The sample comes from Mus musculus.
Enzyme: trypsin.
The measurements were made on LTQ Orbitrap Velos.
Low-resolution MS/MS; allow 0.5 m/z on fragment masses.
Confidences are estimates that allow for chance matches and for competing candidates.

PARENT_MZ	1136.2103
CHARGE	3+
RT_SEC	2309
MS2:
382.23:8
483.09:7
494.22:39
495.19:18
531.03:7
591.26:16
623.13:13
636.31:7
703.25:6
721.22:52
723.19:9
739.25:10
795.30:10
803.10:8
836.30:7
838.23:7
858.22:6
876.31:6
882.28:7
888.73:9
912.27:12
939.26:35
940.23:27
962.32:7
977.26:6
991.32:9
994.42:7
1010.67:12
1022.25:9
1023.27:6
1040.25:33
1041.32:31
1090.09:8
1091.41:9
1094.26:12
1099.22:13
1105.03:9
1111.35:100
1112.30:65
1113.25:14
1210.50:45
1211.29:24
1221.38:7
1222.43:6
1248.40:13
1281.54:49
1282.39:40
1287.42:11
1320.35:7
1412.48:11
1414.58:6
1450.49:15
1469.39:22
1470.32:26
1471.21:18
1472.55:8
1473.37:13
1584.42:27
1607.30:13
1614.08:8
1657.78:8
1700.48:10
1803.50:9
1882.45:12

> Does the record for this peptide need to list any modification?
Yes, it bears carbamidomethylation on C13.

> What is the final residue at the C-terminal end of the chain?
K (lysine).

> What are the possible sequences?
AGVLAGHDNRVSC[Carbamidomethyl]LGVTDDGMAVATGSWDSFLK
Match probability: 99%

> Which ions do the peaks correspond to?
494.22 y4, 795.30 y6, 882.28 y7, 939.26 y8, 1040.25 y9, 1111.35 y10, 1210.50 y11, 1281.54 y12, 1412.48 y13, 1584.42 y15, 858.22 y24³⁺, 721.22 b8, 991.32 b10, 1450.49 b14, 912.27 b18²⁺, 1099.22 b22²⁺, 591.26 y5-H2O, 1022.25 y9-H2O, 1094.26 y10-NH3, 703.25 b8-H2O, 1320.35 b13-NH3, 1469.39 y14 or y27²⁺, 1112.30 y10 isotope, 1282.39 y12 isotope

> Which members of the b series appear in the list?
b8, b10, b14, b18 and b22.

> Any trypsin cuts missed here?
1 (after R10).

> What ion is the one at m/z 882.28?
The peak at m/z 882.28 is assigned to y7, which represents the last 7 residues (SWDSFLK), charge 1+.